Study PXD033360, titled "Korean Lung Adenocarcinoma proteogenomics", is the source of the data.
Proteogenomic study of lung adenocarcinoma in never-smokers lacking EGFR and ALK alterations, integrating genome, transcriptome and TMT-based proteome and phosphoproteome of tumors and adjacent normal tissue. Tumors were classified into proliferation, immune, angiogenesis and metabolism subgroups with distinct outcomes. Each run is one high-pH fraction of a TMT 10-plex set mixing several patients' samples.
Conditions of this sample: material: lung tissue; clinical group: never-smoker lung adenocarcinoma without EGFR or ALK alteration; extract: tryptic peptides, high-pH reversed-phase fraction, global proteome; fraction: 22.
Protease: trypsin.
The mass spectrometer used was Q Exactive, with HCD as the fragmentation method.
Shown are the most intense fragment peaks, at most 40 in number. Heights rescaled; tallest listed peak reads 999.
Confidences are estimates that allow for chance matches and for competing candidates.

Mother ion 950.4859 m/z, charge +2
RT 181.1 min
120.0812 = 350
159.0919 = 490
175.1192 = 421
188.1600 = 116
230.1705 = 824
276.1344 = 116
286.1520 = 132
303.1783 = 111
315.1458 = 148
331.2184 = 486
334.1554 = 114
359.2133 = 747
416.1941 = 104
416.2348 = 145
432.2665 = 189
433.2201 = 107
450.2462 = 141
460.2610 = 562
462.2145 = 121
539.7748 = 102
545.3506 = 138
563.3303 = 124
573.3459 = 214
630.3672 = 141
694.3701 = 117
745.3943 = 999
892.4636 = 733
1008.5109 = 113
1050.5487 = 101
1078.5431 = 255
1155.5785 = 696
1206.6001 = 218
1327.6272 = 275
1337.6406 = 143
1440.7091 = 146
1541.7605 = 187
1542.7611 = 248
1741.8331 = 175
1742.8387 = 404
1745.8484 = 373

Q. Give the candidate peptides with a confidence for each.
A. (tmt)-ETIGDFWQMIFQR (99%)

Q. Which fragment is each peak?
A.
- 745.3943: b5
- 230.1705: whole tag
- 359.2133: b1
- 892.4636: b6
- 1155.5785: y8
- 460.2610: b2
- 159.0919: imm W
- 331.2184: a1
- 175.1192: y1
- 120.0812: imm F
- 1327.6272: y10
- 1078.5431: b7
- 1542.7611: y12 iso1
- 1206.6001: b8
- 573.3459: b3
- 432.2665: a2
- 1541.7605: y12
- 315.1458: int. WQ
- 1440.7091: y11
- 1337.6406: b9
- 450.2462: y3
- 630.3672: b4
- 545.3506: a3
- 286.1520: y2-NH3
- 563.3303: y4
- 462.2145: int. FWQ
- 694.3701: y5
- 276.1344: int. FQ
- 334.1554: int. FW
- 1008.5109: y7
- 303.1783: y2
- 433.2201: y3-NH3
- 1050.5487: a7

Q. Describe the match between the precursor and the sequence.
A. Theoretical m/z = 950.4849, thus error = +1.1 ppm.

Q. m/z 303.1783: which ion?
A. The annotation at m/z 303.1783 is y2, which stands for the last 2 residues (QR), charge 1+.

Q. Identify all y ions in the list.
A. y1, y2, y3, y4, y5, y7, y8, y10, y11 and y12.

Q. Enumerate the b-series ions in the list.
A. b1, b2, b3, b4, b5, b6, b7, b8 and b9.